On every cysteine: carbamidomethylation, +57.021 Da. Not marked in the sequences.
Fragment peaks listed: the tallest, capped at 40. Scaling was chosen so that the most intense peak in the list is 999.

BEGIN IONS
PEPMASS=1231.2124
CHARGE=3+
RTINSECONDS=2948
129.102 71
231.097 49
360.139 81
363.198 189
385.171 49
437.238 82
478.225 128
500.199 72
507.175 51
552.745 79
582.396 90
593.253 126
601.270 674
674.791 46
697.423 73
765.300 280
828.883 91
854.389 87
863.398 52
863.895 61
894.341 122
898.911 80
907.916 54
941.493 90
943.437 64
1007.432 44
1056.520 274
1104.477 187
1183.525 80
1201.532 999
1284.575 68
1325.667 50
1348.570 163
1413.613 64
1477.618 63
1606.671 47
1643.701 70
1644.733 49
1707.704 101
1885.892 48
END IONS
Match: KLGLGIDEDDPTADDTSAAVTEEM(+15.99)PPLEGDDDTSR, 0.99
Formula: C150H239N39O67S; Error: -1.6 ppm; Bond coverage: 19 of 34; Taxon: Homo sapiens; Neutral mass: 3690.615 Da
Interpreted peaks: 231.10 (int(TE)), 360.14 (int(TEE)), 363.20 (y3), 385.17 (int(DPTA)), 437.24 (int(PPLE)), 478.23 (y4), 500.20 (int(PTADD)), 507.18 (int(TEEM(+15.99))), 552.75 (y10^2), 582.40 (b6), 593.25 (y5), 601.27 (y11^2), 674.79 (y12^2), 697.42 (b7), 765.30 (y7), 828.88 (b16^2), 863.40 (b17-H2O^2), 863.90 (b17-H2O^2 13C), 894.34 (y8), 898.91 (b18-H2O^2), 907.92 (b18^2), 941.49 (b9), 943.44 (b19^2), 1007.43 (y9), 1056.52 (b10), 1104.48 (y10), 1183.53 (y11-H2O), 1201.53 (y11), 1284.58 (y12-CH4SO), 1325.67 (b13), 1348.57 (y12), 1413.61 (y13-CH4SO), 1477.62 (y13), 1643.70 (y15-CH4SO), 1707.70 (y15)

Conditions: Sample origin: Homo sapiens. Conditions of this sample: clinical group: histologically normal; time: adult; material: monocytes; extract: basic reversed-phase peptide fractionation; method: basic reversed-phase fractionation, LTQ Orbitrap Elite; fraction: 24. Note that fragmentation was by HCD.